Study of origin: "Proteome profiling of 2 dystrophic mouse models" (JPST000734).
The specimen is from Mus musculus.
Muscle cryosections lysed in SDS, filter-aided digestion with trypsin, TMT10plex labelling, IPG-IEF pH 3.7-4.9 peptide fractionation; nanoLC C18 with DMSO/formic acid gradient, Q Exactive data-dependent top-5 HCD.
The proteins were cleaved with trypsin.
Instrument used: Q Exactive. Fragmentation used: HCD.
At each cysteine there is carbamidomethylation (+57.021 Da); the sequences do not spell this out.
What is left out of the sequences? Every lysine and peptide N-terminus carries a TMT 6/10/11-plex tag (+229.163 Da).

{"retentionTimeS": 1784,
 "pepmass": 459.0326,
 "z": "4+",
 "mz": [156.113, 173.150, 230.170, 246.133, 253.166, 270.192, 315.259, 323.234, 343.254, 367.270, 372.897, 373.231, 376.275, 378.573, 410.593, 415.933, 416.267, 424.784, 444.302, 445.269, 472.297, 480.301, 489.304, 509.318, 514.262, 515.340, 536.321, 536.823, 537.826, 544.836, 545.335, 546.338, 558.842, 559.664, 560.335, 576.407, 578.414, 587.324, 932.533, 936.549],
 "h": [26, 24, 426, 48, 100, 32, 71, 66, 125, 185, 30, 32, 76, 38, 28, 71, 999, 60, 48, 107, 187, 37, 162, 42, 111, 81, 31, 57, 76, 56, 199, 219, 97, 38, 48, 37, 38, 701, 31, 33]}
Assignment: LEDIREDKK (confidence 99%)
Matched intensity: 69%
Cleavages seen: 8 of 8
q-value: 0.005
Annotated peaks: 230.170 whole tag, 270.192 IR internal, 315.259 a1, 343.254 b1, 367.270 y2^2+, 376.275 y1, 378.573 y5^3+, 416.267 y6^3+, 424.784 y3^2+, 444.302 a2, 472.297 b2, 480.301 y4-18^2+, 489.304 y4^2+, 514.262 EDIR internal, 558.842 y5-17^2+, 587.324 b3